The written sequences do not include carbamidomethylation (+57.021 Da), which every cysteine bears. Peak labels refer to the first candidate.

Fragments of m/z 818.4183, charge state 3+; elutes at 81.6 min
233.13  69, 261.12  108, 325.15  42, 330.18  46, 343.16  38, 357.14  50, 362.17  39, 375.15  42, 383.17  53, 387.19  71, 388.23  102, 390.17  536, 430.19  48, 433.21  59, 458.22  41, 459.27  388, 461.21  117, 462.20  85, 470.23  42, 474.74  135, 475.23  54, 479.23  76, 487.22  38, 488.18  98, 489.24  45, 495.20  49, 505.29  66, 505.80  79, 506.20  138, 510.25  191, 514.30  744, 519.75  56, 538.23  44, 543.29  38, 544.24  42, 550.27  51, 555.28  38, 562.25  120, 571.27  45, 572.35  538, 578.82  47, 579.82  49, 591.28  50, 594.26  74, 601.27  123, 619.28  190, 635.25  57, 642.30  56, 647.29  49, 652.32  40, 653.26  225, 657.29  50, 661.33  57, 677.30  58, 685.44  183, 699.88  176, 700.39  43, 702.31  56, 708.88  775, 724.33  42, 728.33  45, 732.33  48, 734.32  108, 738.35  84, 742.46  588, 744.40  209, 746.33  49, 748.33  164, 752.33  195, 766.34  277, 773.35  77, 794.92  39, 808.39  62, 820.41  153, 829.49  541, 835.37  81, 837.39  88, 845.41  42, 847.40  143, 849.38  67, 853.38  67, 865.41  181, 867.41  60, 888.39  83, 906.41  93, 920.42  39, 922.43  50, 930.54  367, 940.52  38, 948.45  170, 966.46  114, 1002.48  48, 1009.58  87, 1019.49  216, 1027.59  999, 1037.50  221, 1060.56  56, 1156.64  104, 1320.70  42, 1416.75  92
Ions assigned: y(3) at 388.23, y(4) at 459.27, y(5) at 572.35, y(6) at 685.44, y(7) at 742.46, y(8) at 829.49, y(9) at 930.54, y(10) at 1027.59, y(10)++ at 514.30, y(11) at 1156.64, y(11)++ at 578.82, y(13) at 1416.75, y(13)++ at 708.88, y(14)++ at 744.40, y(15)++ at 794.92, b(4) at 387.19, b(6) at 619.28, b(7) at 766.34, b(8) at 865.41, b(9) at 966.46, b(10) at 1037.50, y(10)-H2O at 1009.58, y(10)-H2O++ at 505.29, y(13)-H2O++ at 699.88, b(5)-H2O at 470.23, b(6)-H2O at 601.27, b(7)-H2O at 748.33, b(8)-H2O at 847.40, b(9)-H2O at 948.45, b(10)-H2O at 1019.49, a(6) at 591.28, a(7) at 738.35, int(PY-CO) at 233.13, int(PY) at 261.12, int(PTSG) at 343.16, int(SADT) at 375.15, int(PYE) at 390.17, int(TAPY) at 433.21, int(TMFV) at 479.23, int(PYEP) at 487.22, int(DTMF) at 495.20, y(10)-H2O++ isotope at 505.80
Putative peptide: ISADTMFVTAPYEPTSGIIAVNR [very strong, 99%]
Modified residues: none; Formula: C109H173N27O35S; Calculated monoisotopic mass: 2452.2308 Da; Error: +0.9 ppm; Backbone bonds with an ion: 15 of 22; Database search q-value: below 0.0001; Observed mass: 2452.233 Da

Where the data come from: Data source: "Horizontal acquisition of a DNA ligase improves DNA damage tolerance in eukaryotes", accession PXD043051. Taxonomy: Adineta vaga. Digestion protease: trypsin. Spectra from timsTOF Pro.